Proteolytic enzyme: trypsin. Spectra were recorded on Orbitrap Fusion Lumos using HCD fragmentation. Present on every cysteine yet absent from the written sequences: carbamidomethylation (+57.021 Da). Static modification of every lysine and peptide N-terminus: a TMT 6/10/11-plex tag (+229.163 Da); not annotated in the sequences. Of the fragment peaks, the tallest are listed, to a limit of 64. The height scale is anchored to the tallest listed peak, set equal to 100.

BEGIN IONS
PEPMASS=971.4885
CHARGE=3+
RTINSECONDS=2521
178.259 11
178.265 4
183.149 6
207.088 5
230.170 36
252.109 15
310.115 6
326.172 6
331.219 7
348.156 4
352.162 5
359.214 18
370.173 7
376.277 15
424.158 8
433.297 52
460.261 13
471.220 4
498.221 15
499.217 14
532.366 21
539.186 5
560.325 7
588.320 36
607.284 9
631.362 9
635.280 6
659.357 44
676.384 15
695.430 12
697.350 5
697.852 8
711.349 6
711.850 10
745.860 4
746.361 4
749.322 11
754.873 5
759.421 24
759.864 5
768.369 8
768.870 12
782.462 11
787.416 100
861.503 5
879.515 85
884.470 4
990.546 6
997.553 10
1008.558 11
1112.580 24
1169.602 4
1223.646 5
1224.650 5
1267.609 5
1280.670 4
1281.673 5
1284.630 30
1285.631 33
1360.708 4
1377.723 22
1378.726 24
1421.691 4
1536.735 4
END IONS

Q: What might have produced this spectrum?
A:
1. ETQAQPLDGDHNPGSQEPSYVGK [0.99]

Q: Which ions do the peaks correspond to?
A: b5 (787.42), y6 (879.52), y2 (433.30), b4 (659.36), intact tag (230.17), b3 (588.32), b10 isotope (1285.63), b10 (1284.63), b8 (1112.58), y11 isotope (1378.73), a5 (759.42), y11 (1377.72), y3 (532.37), b1 (359.21), int(HN) (252.11), int(PLDGD) (498.22), y1 (376.28), int(PGSQE) (499.22), b2 (460.26), y4 (695.43), b12^2 isotope (768.87), y7 (1008.56), y5 (782.46), b11^2 isotope (711.85), b7 (997.55), a4 (631.36), b12^2 (768.37), int(GDHN) (424.16), int(PGSQ) (370.17), a3 (560.33), a1 (331.22), y7-H2O (990.55), b11^2 (711.35), int(PLD) (326.17), int(PLDGDH) (635.28), int(GDH) (310.12), y9 isotope (1224.65), y6-H2O (861.50), y10 isotope (1281.67), b10-NH3 (1267.61), y9 (1223.65), b11 (1421.69), y11-NH3 (1360.71), y10 (1280.67), int(PSY) (348.16), b9 (1169.60), b6 (884.47)

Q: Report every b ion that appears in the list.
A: b1, b2, b3, b4, b5, b6, b7, b8, b9, b10, b11 and b12.